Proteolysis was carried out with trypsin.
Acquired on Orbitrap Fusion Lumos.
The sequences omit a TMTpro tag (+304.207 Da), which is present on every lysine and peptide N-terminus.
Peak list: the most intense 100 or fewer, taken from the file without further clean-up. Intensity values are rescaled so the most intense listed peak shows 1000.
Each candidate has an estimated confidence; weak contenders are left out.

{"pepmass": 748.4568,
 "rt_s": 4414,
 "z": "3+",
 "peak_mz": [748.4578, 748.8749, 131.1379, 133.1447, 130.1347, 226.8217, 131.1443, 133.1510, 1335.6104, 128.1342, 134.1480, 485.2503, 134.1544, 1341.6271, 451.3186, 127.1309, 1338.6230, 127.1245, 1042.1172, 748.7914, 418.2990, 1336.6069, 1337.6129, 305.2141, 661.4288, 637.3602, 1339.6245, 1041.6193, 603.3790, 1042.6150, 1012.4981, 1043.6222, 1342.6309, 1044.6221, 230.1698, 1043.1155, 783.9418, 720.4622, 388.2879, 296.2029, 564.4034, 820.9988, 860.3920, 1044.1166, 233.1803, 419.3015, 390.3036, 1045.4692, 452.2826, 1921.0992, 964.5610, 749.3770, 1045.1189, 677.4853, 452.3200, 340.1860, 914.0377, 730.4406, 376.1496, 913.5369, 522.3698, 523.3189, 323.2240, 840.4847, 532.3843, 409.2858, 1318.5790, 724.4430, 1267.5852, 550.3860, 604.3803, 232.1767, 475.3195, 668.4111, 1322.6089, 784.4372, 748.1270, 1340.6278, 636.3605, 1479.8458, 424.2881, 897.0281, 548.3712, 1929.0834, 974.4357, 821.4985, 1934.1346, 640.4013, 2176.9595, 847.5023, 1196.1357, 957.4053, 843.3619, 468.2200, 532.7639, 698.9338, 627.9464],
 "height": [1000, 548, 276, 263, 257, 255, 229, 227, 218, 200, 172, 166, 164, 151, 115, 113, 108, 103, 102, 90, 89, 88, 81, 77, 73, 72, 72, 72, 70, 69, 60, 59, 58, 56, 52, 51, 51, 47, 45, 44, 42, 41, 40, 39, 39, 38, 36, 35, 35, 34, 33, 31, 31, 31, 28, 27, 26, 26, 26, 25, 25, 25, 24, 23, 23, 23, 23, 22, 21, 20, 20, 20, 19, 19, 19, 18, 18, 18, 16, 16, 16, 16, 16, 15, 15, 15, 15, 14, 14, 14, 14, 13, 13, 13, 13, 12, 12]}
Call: IGQPFKGDDILK (very strong)
Modified residues: only the fixed ones | Elemental formula: C85[13C]21H174N18[15N]6O27 | Monoisotopic mass: 2242.3507 Da | Precursor error: -0.9 ppm | Share of listed intensity explained: 54% | Cleavages seen: 8 of 11 | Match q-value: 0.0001
Peak annotations:
y1+	451.3186
y2+	564.4034
y3+	677.4853
y6+	964.5610
y7++	698.9338
y9++	820.9988
y11++	913.5369
b1+	418.2990
b2+	475.3195
b3+	603.3790
b5+	847.5023
b6++	640.4013
b9++	783.9418
b10++	840.4847
b11++	897.0281
a1+	390.3036
precursor+++	748.4578
tag ion	305.2141
reporter	127.1245
reporter	127.1309
reporter	128.1342
reporter	130.1347
reporter	131.1379
reporter	131.1443
reporter	133.1447
reporter	133.1510
reporter	134.1480
reporter	134.1544
b1+ isotope	419.3015
y1+ isotope	452.3200
b3+ isotope	604.3803
precursor+++ isotope	748.7914
b9++ isotope	784.4372
y9++ isotope	821.4985
y11++ isotope	914.0377
Likely also present: FANPYDFYR (2+), giving y3+ 485.2503, b2+ 523.3189, b3+ 637.3602, y6+ 860.3920, y7+ 974.4357, y8+ 1045.4692